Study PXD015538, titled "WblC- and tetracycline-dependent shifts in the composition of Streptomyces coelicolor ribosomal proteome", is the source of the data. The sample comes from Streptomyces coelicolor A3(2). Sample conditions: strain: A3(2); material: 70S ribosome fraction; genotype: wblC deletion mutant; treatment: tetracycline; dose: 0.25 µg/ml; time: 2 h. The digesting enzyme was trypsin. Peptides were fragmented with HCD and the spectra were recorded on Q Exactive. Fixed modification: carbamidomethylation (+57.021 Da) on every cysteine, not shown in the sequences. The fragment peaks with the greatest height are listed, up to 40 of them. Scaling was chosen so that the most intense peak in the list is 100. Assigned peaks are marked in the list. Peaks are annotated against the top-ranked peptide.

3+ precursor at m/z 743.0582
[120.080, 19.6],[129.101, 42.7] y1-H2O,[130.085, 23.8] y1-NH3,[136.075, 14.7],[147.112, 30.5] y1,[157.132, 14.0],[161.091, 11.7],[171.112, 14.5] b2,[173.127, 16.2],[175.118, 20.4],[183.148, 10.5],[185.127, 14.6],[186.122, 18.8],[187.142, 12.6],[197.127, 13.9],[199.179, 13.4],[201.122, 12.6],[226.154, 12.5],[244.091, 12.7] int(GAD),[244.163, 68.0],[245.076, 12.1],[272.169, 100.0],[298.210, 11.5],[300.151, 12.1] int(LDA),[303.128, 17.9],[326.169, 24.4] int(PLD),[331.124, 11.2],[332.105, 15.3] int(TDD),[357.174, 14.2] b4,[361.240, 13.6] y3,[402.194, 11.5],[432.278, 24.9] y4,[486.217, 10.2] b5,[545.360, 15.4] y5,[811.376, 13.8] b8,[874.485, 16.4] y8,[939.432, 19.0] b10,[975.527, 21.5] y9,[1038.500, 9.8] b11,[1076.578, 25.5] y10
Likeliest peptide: LGADEPLDAGVLTTDDVIATIK
Match probability: 99%
Mods: none; Mass error: -4.6 ppm; Matched intensity: 45%; Taxon: Streptomyces coelicolor; Precursor neutral mass: 2226.153 Da; Residues whose order the peaks leave open: L1-G2, A3-D4, P6-D8, A9-G10, D15-V17, T20-I21